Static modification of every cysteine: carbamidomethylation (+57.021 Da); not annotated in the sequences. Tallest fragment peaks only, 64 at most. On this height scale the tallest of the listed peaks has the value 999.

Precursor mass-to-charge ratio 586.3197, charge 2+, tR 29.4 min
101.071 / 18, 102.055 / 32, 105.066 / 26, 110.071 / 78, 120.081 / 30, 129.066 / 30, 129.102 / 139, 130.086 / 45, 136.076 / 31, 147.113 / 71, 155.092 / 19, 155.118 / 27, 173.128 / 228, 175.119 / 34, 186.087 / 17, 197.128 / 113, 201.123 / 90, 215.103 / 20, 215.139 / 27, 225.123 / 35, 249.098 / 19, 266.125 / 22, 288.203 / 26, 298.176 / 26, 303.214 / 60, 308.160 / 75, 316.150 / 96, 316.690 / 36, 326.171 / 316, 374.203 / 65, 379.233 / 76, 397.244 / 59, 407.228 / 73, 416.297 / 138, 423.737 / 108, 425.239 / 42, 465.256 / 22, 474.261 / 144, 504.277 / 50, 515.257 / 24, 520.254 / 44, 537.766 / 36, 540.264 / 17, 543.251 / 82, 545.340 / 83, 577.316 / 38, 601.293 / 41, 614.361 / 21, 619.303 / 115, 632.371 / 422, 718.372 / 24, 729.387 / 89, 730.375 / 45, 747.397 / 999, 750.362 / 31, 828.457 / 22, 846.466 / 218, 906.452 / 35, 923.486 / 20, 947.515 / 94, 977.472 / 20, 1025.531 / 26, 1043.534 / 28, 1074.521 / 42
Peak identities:
* 101.071 = immonium Q
* 102.055 = immonium E
* 129.102 = y1-H2O
* 130.086 = y1-NH3
* 147.113 = y1
* 173.128 = internal-TV-CO
* 197.128 = a2
* 201.123 = internal-TV
* 215.103 = internal-VD
* 215.139 = internal-IT
* 225.123 = b2
* 298.176 = a3
* 303.214 = y2
* 308.160 = b3-H2O
* 316.150 = internal-TVD
* 316.690 = y5++
* 326.171 = b3
* 374.203 = y6++
* 397.244 = a4
* 407.228 = b4-H2O
* 416.297 = y3
* 423.737 = y7++
* 425.239 = b4
* 465.256 = y8-H2O++
* 474.261 = y8++
* 540.264 = b5
* 545.340 = y4
* 577.316 = parent-H2O++
* 614.361 = y5-H2O
* 632.371 = y5
* 729.387 = y6-H2O
* 730.375 = y6-NH3
* 747.397 = y6
* 828.457 = y7-H2O
* 846.466 = y7
* 947.515 = y8
* 1025.531 = b9
Candidate: [Gln->pyro-Glu]-QITVDSEIRK
ID confidence: almost certain, 99%
PTMs: cyclisation to pyroglutamate on the N-terminus
Monoisotopic mass: 1170.6245 Da
Mass error: +0.3 ppm
Protein match: Dystrophin (DMD, P11532)
Organism: Homo sapiens
Precursor neutral mass: 1170.625 Da
Order not fixed by the main ion series: Q1-I2

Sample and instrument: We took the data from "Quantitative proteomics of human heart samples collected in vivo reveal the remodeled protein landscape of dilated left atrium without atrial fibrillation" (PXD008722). Sampled organism(s): Homo sapiens. Conditions of this sample: material: right atrium biopsy; clinical group: mitral valve regurgitation; fraction: 10. Proteolysis: trypsin. MS2 spectra: HCD, acquired on Q Exactive.